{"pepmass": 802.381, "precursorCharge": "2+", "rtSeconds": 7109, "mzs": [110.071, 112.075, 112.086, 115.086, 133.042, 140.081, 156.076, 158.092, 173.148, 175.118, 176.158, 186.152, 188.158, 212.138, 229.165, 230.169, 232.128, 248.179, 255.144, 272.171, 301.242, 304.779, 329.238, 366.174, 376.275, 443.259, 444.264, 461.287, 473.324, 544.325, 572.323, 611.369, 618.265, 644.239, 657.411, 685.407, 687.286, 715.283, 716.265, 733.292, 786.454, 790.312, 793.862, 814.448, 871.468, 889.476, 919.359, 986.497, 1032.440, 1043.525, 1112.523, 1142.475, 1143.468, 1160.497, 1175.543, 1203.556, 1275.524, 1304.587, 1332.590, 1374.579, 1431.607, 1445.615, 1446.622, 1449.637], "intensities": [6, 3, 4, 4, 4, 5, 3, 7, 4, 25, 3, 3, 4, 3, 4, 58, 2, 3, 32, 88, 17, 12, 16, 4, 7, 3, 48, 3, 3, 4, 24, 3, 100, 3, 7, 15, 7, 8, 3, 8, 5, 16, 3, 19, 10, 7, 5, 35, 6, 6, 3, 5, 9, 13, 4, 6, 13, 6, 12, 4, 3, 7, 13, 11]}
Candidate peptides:
- (+229.16)-VDQLEGN(+0.98)GC(+57.02)EPR (99%)
PTMs: a TMT 6/10/11-plex tag on the N-terminus, deamidation on N7 and carbamidomethylation on C9
Elemental formula: C62[13C]4H107N18[15N]O25S
Theoretical neutral mass: 1602.7511 Da
Cleavages seen: 11 of 11
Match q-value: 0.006
Source protein: Giant globin linker protein (L2b, A0A7U1GK84)
Neutral mass: 1602.747 Da
Annotation: y1 +R = 175.12, y2 +P = 272.17, y5 +GC(+57.02)E = 618.27, y6 +N(+0.98) = 733.29, y7 +G = 790.31, y8 +E = 919.36, y9 +L = 1032.44, y10 +Q = 1160.50, y11 +D = 1275.52, b1 +(+229.16)-V = 329.24, b2 +D = 444.26, b3 +Q = 572.32, b4 +L = 685.41, b5 +E = 814.45, b6 +G = 871.47, b7 +N(+0.98) = 986.50, b8 +G = 1043.53, b9 +C(+57.02) = 1203.56, b10 +E = 1332.59, y1-NH3 = 158.09, y2-NH3 = 255.14, y6-H2O = 715.28, y6-NH3 = 716.27, y10-NH3 = 1143.47, a1 = 301.24, a3 = 544.33, a4 = 657.41, a5 = 786.45, a10 = 1304.59, p-NH3(2+) = 793.86, Imm-R-NH3 = 112.09, Imm-C(cam) = 133.04, cleaved tag = 230.17

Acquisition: Origin (species): Platynereis dumerilii. The peptides result from digestion with trypsin. MS instrument: Q Exactive | fragmentation: HCD.